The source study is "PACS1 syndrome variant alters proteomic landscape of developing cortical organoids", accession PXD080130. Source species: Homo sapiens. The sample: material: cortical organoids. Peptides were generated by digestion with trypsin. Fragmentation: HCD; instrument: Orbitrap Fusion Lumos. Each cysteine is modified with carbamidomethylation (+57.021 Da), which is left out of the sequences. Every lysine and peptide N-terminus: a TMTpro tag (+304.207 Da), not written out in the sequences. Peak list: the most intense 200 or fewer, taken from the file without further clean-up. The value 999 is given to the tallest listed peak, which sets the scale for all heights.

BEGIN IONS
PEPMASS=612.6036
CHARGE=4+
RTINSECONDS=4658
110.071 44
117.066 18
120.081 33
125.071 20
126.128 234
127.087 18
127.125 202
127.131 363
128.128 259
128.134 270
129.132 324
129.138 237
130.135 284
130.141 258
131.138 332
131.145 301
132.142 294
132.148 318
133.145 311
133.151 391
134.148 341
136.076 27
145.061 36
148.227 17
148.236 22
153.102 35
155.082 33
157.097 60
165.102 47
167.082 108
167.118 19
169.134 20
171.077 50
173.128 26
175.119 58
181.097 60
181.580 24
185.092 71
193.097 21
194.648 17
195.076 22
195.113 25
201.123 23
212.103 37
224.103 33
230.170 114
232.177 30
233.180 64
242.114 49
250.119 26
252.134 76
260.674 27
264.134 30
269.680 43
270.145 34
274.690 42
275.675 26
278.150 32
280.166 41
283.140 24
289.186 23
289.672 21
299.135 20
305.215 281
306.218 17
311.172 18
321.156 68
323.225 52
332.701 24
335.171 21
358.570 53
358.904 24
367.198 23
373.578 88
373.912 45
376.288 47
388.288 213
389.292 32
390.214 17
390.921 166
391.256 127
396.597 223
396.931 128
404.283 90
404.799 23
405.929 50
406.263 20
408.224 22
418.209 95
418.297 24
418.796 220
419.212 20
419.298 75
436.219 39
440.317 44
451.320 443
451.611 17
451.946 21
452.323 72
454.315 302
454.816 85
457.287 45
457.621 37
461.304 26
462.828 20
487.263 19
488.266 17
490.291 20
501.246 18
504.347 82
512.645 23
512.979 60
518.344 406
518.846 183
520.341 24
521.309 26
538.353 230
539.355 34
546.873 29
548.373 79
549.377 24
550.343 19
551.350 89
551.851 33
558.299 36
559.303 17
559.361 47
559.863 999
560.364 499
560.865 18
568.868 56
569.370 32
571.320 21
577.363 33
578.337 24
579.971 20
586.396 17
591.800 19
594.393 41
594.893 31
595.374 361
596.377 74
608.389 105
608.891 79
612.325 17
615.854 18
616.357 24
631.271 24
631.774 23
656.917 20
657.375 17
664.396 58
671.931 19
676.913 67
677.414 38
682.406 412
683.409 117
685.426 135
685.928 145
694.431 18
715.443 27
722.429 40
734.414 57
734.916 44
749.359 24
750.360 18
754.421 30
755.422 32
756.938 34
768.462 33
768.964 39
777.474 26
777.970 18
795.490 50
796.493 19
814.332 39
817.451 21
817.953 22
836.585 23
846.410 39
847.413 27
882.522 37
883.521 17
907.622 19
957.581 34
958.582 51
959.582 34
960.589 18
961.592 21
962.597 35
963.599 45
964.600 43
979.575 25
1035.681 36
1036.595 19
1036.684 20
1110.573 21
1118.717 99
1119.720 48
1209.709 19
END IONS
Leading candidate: VKAQT[+79.9663]PPGPSLSGSK with an M+1 precursor
ID confidence: 90%
Theoretical neutral mass: 2445.3814 Da; Backbone bonds with an ion: 14 of 14; Measured neutral mass: 2446.385 Da (M+1 peak); Residues the ladder does not order: none
Peak assignments:
- y1, 451.32
- y2, 538.35
- y2(2+), 269.68
- y3, 595.37
- y4, 682.41
- y5, 795.49
- y6, 882.52
- y7, 979.58
- y7(2+), 490.29
- y8, 1036.60
- y10(2+), 615.85
- b1, 404.28
- b2, 836.59
- b2(2+), 418.80
- b3, 907.62
- b3(2+), 454.32
- b4, 1035.68
- b4(2+), 518.34
- b6(2+), 657.38
- b8(2+), 734.41
- y2-H2O, 520.34
- y2-H2O(2+), 260.67
- y3-H2O, 577.36
- y3-H2O(2+), 289.19
- y4-H2O, 664.40
- y4-H2O(2+), 332.70
- y5-H2O, 777.47
- b5-H3PO4, 1118.72
- b5-H3PO4(2+), 559.86
- b6-H3PO4(2+), 608.39
- b7-H3PO4(2+), 656.92
- b8-H3PO4(2+), 685.43
- b10-H2O(2+), 817.45
- a1, 376.29
- int(SG-CO), 117.07
- int(PG-CO), 127.09
- int(SG), 145.06
- int(PG), 155.08
- int(PS-CO), 157.10
- int(PS-H2O), 167.08
- int(PP-CO), 167.12
- int(SL-CO), 173.13
- int(PS), 185.09
- int(PP), 195.11
- int(SL), 201.12
- int(GPS-H2O), 224.10
- int(GPS), 242.11
- int(PPG), 252.13
- int(PPGPS), 436.22
- int(KA), 504.35
- tag ion, 305.22
- tag reporter, 126.13
- tag reporter, 127.13
- tag reporter, 127.13
- tag reporter, 128.13
- tag reporter, 128.13
- tag reporter, 129.13
- tag reporter, 129.14
- tag reporter, 130.14
- tag reporter, 130.14
- tag reporter, 131.14
- tag reporter, 131.15
- tag reporter, 132.14
- tag reporter, 132.15
- tag reporter, 133.15
- tag reporter, 133.15
- tag reporter, 134.15
- tag ion+i, 306.22
- b2(2+)+i, 419.30
- y1+i, 452.32
- b3(2+)+i, 454.82
- b4(2+)+i, 518.85
- y2+i, 539.36
- b5-H3PO4(2+)+i, 560.36
- b5-H3PO4(2+)+2i, 560.87
- y3+i, 596.38
- b6-H3PO4(2+)+i, 608.89
- y10(2+)+i, 616.36
- y4+i, 683.41
- b8-H3PO4(2+)+i, 685.93
- b8(2+)+i, 734.92
- y5+i, 796.49
- b10-H2O(2+)+i, 817.95
- y6+i, 883.52
- b4+i, 1036.68
- b5-H3PO4+i, 1119.72